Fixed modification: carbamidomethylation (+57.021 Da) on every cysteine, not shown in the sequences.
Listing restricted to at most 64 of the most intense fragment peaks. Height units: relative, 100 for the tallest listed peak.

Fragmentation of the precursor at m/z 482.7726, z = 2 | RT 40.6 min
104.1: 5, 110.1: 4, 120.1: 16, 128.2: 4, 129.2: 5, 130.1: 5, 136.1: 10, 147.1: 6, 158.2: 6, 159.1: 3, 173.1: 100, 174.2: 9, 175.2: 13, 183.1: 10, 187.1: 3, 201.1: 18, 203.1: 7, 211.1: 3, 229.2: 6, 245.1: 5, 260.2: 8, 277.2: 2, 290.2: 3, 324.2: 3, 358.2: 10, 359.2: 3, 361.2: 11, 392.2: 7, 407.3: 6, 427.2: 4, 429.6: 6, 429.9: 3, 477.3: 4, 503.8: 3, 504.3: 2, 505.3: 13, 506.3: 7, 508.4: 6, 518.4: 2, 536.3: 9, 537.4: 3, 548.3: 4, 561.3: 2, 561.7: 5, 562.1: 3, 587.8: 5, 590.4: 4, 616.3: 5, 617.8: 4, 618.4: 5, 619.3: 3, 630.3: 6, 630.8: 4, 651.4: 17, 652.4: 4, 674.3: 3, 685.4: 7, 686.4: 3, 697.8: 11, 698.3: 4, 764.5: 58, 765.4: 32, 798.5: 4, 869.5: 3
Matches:
1) SILDEFIK: 0.99
Elemental formula: C45H73N9O14
Calculated mass: 963.5277 Da
Precursor mass error: +3.1 ppm
Source protein: Restriction endonuclease type IV Mrr domain-containing protein (Nmar_0619, A9A386)
Neutral mass: 963.531 Da
Residues whose order the peaks leave open: S1-I2
Annotated peaks: immonium F at 120.1; y1-H2O at 129.2; y1 at 147.1; a2 at 173.1; b2-H2O at 183.1; b2 at 201.1; y2 at 260.2; y3 at 407.3; y4-H2O at 518.4; y4 at 536.3; y4 M+1 at 537.4; y5 at 651.4; y5 M+1 at 652.4; y6 at 764.5; y6 M+1 at 765.4

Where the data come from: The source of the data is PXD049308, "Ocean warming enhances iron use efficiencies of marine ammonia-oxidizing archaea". Derived from Nitrosopumilus maritimus SCM1. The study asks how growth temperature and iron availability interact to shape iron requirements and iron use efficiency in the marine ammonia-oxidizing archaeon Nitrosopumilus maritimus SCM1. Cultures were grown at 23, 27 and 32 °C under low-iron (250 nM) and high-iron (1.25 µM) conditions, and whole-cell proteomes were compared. Sample details: strain: SCM1; material: whole cells; medium: trace metal clean medium with 1 mM ammonia. The protein sample was treated with trypsin for digestion. Tandem mass spectra were obtained on Orbitrap Fusion. Fragments were measured at unit resolution, so match them within 0.5 m/z.